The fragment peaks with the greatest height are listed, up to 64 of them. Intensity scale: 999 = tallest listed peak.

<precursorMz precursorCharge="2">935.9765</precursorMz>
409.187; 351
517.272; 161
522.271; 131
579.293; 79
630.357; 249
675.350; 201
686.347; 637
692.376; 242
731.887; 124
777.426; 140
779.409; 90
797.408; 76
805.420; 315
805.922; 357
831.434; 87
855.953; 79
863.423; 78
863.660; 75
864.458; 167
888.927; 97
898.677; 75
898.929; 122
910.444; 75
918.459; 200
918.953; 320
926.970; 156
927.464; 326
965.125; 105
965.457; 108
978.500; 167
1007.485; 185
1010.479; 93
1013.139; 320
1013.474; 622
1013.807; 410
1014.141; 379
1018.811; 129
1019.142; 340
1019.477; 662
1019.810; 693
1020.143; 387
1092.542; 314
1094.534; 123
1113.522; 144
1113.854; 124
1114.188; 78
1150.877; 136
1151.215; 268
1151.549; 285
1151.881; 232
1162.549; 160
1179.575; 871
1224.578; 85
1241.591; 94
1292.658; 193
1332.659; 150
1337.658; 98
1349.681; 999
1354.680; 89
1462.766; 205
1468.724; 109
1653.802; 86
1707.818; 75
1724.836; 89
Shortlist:
#1 NFFIGLSNNSFLNNAAK, secure, 99%
Elemental formula: C85H127N23O25 | Calculated mass: 1869.9373 Da | Error: +0.6 ppm | Share of listed intensity explained: 48% | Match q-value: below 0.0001 | Neutral mass: 1869.938 Da | Stretches of unproven order: N1-F2, N14-A15
Assignments:
- 409.187: b3
- 517.272: y5
- 522.271: b4
- 579.293: b5
- 630.357: y6
- 675.350: y13^2
- 692.376: b6
- 731.887: y14^2
- 777.426: y7
- 779.409: b7
- 805.420: y15^2
- 805.922: y15^2 13C
- 864.458: y8
- 926.970: precursor-H2O^2
- 927.464: precursor-NH3^2
- 978.500: y9
- 1092.542: y10
- 1094.534: b10
- 1162.549: y11-NH3
- 1179.575: y11
- 1224.578: b11-NH3
- 1241.591: b11
- 1292.658: y12
- 1332.659: y13-NH3
- 1337.658: b12-NH3
- 1349.681: y13
- 1354.680: b12
- 1462.766: y14
- 1468.724: b13
- 1653.802: b15
- 1707.818: b16-NH3
- 1724.836: b16

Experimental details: This one is from Staphylococcus aureus. Protein digestion was performed with trypsin. Acquisition details: instrument LTQ Orbitrap, fragmentation CID.